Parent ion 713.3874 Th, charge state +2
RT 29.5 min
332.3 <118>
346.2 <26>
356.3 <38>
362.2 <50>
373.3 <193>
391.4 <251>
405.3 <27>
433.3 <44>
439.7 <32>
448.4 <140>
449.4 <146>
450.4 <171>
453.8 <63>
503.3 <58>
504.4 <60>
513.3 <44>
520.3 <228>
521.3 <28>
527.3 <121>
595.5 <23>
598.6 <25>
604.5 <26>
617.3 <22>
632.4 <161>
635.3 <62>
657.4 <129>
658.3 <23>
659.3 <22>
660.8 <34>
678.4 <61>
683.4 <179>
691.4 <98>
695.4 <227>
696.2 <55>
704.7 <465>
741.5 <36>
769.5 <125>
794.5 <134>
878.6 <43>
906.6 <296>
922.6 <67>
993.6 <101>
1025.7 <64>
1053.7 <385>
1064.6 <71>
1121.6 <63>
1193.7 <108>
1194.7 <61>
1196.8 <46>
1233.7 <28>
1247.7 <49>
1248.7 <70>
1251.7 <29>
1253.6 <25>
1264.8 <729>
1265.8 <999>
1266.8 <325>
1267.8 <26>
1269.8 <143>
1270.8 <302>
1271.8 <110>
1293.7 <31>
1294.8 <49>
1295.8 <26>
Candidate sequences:
#1 (+304.21)-GAAQHHFPTR (99%)
Modified residues: a TMTpro tag on the N-terminus; Elemental formula: C57[13C]7H97N19[15N]2O16; Monoisotopic mass: 1424.7598 Da; Explained intensity: 38%; Observed mass: 1424.760 Da
Fragment matches: 373.3 [y3] | 520.3 [y4] | 657.4 [y5] | 794.5 [y6] | 922.6 [y7] | 993.6 [y8] | 1064.6 [y9] | 362.2 [b1] | 433.3 [b2] | 504.4 [b3] | 632.4 [b4] | 769.5 [b5] | 906.6 [b6] | 1053.7 [b7] | 527.3 [b7^2+] | 1251.7 [b9] | 356.3 [y3-17] | 503.3 [y4-17] | 1233.7 [b9-18] | 405.3 [a2] | 604.5 [a4] | 741.5 [a5] | 878.6 [a6] | 1025.7 [a7] | 704.7 [prec-18^2+] | 521.3 [y4 M+1] | 658.3 [y5 M+1]

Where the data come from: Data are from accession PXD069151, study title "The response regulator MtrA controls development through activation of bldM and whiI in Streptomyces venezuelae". Taxon: Streptomyces venezuelae. Recorded for this sample: strain: NRRL B-65442; material: mycelium from agar colonies; time: 5 days; mixed channels: wild type and mtrA deletion, each on MYM agar and R2YE agar; genome: NZ_CP018074.1. The digesting enzyme was trypsin. Acquisition details: instrument Orbitrap Eclipse, fragmentation CID. Fragment m/z values are accurate only to about 0.5.